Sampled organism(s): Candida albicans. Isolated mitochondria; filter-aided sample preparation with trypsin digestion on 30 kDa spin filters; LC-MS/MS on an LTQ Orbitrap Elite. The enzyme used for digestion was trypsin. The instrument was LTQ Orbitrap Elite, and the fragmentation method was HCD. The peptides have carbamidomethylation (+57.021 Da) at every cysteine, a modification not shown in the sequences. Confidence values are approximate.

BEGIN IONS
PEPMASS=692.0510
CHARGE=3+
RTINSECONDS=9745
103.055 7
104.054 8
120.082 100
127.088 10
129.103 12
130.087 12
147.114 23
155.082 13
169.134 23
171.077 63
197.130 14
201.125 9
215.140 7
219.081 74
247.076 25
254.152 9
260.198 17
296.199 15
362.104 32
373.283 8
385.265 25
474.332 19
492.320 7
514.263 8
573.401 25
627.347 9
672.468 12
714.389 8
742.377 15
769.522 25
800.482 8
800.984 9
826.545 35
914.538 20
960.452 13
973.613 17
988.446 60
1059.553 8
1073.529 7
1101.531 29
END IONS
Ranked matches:
1) DMDIVREEIFGPVVTLIK [99%]
Formula: C94H156N22O28S
Calculated monoisotopic mass: 2073.1180 Da
Error: +6.3 ppm
Explained intensity: 88%
Bonds covered: 13 of 17
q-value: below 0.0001
From protein: Aldehyde dehydrogenase (NAD(P)(+)) (ALD5, A0A1D8PGT5)
Position in protein: 392-409
Neutral mass: 2073.131 Da
Residues whose order the peaks leave open: D1-M2, V5-E8
Interpreted peaks: 104.054 = immonium M, 120.082 = immonium F, 127.088 = internal GP-CO, 129.103 = y1-H2O, 130.087 = y1-NH3, 147.114 = y1, 155.082 = internal GP, 169.134 = internal PV-CO, 197.130 = internal PV, 201.125 = internal VT, 215.140 = internal TL, 219.081 = a2, 247.076 = b2, 254.152 = internal GPV, 260.198 = y2, 296.199 = internal PVV, 362.104 = b3, 373.283 = y3, 385.265 = y7^2+, 474.332 = y4, 514.263 = internal VREE, 573.401 = y5, 672.468 = y6, 742.377 = b13-H2O^2+, 769.522 = y7, 800.482 = y14^2+, 800.984 = y14^2+ isotope, 826.545 = y8, 914.538 = y16^2+, 960.452 = a8, 973.613 = y9, 988.446 = b8, 1073.529 = a9, 1101.531 = b9